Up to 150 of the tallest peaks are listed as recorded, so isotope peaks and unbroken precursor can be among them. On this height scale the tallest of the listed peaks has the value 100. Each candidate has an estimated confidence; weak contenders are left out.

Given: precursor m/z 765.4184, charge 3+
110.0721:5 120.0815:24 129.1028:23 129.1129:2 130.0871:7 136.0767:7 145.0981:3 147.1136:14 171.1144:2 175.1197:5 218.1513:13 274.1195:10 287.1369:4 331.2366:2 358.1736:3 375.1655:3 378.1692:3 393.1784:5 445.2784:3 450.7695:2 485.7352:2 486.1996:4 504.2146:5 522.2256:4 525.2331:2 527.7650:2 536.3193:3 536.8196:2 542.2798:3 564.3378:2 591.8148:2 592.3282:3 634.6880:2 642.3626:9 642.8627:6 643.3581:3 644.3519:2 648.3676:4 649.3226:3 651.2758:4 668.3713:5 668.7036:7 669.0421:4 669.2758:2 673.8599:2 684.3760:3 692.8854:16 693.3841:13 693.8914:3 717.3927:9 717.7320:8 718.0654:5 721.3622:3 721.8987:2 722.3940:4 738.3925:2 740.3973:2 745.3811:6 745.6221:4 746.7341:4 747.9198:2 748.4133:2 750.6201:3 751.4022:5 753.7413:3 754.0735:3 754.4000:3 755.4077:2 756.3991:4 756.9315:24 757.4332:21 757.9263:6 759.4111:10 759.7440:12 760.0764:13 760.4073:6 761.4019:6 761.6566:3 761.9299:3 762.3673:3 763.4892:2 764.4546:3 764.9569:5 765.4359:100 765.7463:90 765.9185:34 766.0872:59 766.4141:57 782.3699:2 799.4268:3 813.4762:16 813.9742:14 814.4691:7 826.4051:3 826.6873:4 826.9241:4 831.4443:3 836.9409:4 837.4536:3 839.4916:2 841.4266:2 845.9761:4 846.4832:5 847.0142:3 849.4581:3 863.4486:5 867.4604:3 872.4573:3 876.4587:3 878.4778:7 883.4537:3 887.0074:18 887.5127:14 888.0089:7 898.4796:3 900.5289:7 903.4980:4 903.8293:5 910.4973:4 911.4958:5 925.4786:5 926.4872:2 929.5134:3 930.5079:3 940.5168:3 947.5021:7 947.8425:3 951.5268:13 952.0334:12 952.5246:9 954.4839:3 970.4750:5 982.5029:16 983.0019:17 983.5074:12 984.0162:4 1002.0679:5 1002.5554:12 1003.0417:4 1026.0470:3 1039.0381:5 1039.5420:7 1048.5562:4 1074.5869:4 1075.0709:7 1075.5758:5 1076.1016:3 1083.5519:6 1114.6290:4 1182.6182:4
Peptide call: GSFTEFIKTPDRGQVSVNIAK (confidence 0.99)
Mods: none
Intensity explained: 41%
Cleavages seen: 13 of 20
Protein match: NAD dependent epimerase/dehydratase family (DEACI_2086, A0A8S0WI76)
Residues: 269-289
Species: Acididesulfobacillus acetoxydans
Precursor neutral mass: 2293.233 Da
Fragment annotation:
* 756.9315 = y14++
* 120.0815 = Imm-F
* 129.1028 = y1-H2O+
* 757.4332 = y14++ isotope
* 887.0074 = y16++
* 983.0019 = b18++ isotope
* 813.4762 = y15++
* 982.5029 = b18++
* 692.8854 = y13++
* 813.9742 = y15++ isotope
* 887.5127 = y16++ isotope
* 147.1136 = y1+
* 760.0764 = precursor-H2O+++ 2nd isotope
* 951.5268 = y17++
* 693.3841 = y13++ isotope
* 218.1513 = y2+
* 952.0334 = y17++ isotope
* 983.5074 = b18++ 2nd isotope
* 759.7440 = precursor-H2O+++ isotope
* 759.4111 = precursor-H2O+++
* 274.1195 = b3-H2O+
* 642.3626 = y12++
* 717.3927 = y19+++
* 717.7320 = y19+++ isotope
* 668.7036 = y18+++ isotope
* 1039.5420 = b19++ isotope
* 814.4691 = y15++ 2nd isotope
* 888.0089 = y16++ 2nd isotope
* 130.0871 = y1-NH3+
* 642.8627 = y12++ isotope
* 760.4073 = precursor-H2O+++ 3rd isotope
* 718.0654 = y19+++ 2nd isotope
* 668.3713 = y18+++
* 504.2146 = b5-H2O+
* 925.4786 = b17++
* 1039.0381 = b19++
* 1002.0679 = y18++
* 393.1784 = b4+
* 651.2758 = b6-H2O+
* 669.0421 = y18+++ 2nd isotope
* 522.2256 = b5+
* 984.0162 = b18++ 3rd isotope
* 378.1692 = internal FTE
* 445.2784 = y4+
* 693.8914 = y13++ 2nd isotope
* 375.1655 = b4-H2O+
* 536.3193 = y10++
* 684.3760 = y13-NH3++
* 536.8196 = y10++ isotope
* 747.9198 = y14-H2O++
* 331.2366 = y3+
* 782.3699 = b7+
* 525.2331 = internal FTEF
* 129.1129 = Imm-R

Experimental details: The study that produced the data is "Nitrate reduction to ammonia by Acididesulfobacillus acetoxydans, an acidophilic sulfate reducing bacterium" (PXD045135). Sample: Acididesulfobacillus acetoxydans. Sample conditions: strain: DSM 29876; material: cells; medium: anoxic basal medium with glycerol and yeast extract; time: mid-exponential phase; treatment: sulfate as electron acceptor (20 mM sulfate). The protein sample was treated with trypsin for digestion. MS2 spectra: HCD, acquired on Orbitrap Exploris 480.